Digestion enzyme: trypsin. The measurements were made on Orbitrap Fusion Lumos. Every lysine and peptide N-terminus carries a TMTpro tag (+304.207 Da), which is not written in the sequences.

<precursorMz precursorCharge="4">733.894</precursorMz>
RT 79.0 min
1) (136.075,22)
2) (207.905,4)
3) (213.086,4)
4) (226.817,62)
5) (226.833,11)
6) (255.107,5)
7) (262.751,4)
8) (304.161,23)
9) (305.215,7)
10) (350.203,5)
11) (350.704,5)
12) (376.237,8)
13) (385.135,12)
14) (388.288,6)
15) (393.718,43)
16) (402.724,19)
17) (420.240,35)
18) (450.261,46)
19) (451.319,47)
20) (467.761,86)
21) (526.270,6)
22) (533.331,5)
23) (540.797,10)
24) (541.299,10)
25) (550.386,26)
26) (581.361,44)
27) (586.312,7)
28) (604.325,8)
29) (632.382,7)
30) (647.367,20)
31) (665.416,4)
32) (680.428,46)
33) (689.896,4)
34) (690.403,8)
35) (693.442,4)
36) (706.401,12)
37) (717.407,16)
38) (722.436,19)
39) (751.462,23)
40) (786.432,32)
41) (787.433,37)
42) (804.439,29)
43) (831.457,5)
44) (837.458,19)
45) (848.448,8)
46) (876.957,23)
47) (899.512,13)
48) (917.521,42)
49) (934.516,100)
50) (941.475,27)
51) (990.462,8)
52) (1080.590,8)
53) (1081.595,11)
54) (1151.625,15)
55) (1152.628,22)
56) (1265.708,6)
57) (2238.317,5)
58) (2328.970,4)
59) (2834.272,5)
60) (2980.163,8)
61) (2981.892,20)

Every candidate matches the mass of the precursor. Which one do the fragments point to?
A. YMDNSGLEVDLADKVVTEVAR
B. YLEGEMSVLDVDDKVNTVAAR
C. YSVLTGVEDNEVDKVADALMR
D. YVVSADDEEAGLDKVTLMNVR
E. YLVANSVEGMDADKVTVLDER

Option E.

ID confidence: confident
What each peak is: y2 = 304.161, y7 = 831.457, y8²⁺ = 632.382, y9²⁺ = 689.896, y12²⁺ = 848.448, y13²⁺ = 876.957, y14²⁺ = 941.475, b2 = 581.361, b3 = 680.428, b4 = 751.462, imm(Y) = 136.075, intact tag = 305.215
Looks chimeric with: DPSLSLYAIPDGDVK, charge 3, m/z 733.41; its peaks: y1 = 451.319, y2 = 550.386, b3 = 604.325, y3 = 665.416, b4 = 717.407, y4 = 722.436, b5 = 804.439, y5 = 837.458, b6 = 917.521, y6 = 934.516, b7 = 1080.590, b8 = 1151.625